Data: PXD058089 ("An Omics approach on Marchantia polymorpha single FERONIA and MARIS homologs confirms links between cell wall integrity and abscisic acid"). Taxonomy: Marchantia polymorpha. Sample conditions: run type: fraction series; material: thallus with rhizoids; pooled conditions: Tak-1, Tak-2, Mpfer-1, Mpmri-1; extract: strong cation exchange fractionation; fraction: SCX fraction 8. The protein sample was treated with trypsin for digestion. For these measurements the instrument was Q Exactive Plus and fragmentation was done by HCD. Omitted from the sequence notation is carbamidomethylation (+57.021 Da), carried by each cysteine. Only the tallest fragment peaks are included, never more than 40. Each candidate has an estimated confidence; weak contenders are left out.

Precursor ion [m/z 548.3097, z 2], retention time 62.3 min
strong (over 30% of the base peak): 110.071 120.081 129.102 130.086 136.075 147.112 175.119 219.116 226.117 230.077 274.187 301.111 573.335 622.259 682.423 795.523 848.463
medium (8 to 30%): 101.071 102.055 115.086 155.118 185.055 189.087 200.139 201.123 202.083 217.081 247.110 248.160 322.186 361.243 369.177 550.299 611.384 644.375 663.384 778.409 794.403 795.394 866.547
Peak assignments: 147.11: y1 +K, 248.16: y2 +T, 361.24: y3 +L, 611.38: y5 +HI, 682.42: y6 +A, 866.55: y8 +AI, 230.08: b2 +DN, 301.11: b3 +A, 848.46: b8, 129.10: y1-H2O, 130.09: y1-NH3, 202.08: a2, 322.19: int. IAH, 110.07: imm. H
Candidate: DNAIAHILTK, 0.99
Molecular formula: C48H82N14O15 | Calculated monoisotopic mass: 1094.6084 Da | Share of listed intensity explained: 45%